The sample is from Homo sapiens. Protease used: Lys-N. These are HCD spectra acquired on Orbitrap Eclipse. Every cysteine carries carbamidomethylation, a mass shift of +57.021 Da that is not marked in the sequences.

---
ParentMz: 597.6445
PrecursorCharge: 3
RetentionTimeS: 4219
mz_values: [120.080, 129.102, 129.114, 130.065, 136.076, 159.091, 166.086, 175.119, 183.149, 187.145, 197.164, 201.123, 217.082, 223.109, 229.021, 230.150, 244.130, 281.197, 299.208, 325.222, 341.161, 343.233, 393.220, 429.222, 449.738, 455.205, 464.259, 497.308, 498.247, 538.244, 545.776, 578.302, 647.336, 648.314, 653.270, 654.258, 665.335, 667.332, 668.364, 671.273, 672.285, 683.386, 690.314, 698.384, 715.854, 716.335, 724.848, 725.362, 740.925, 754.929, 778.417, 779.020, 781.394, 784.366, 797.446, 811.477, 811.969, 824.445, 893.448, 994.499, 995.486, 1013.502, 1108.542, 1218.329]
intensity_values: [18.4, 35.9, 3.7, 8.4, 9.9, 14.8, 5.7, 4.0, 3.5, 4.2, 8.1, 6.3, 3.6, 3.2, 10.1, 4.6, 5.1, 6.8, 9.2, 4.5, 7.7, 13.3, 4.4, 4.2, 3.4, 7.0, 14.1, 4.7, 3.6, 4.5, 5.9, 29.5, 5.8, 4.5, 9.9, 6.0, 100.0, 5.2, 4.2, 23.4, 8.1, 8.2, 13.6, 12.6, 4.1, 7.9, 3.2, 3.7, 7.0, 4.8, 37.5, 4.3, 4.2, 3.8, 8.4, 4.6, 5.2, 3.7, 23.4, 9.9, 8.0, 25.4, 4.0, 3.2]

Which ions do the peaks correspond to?
mz,ion
166.086,y1 +F
393.220,y3 +RA
464.259,y4 +A
578.302,y5 +N
665.335,y6 +S
778.417,y7 +I
893.448,y8 +D
994.499,y9 +T
1108.542,y10 +N
724.848,y13++ +PGW
781.394,y14++ +L
230.150,b2 +KT
343.233,b3 +L
497.308,b5 +PG
683.386,b6 +W
449.738,b8++ +NT
1013.502,b9 +D
648.314,y6-NH3
715.854,y13-H2O++
716.335,y13-NH3++
325.222,b3-H2O
995.486,b9-H2O
498.247,b9-H2O++
201.123,int. IS
217.082,int. TD
341.161,int. PGW
429.222,int. SNAR
455.205,int. PGWN
671.273,int. PGWNTD
120.080,imm(F)
129.114,imm(R)
159.091,imm(W)

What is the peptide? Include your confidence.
{"KTLPGWNTDISNARAF": "99%"}

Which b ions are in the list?
b2, b3, b5, b6, b8 and b9.

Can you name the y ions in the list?
y1, y3, y4, y5, y6, y7, y8, y9, y10, y13 and y14.

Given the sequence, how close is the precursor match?
The calculated m/z comes out at 597.6443, for an error of +0.3 ppm.

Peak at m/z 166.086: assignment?
The ion y1 gives the peak at m/z 166.086; it corresponds to the last residue (F), charge 1+.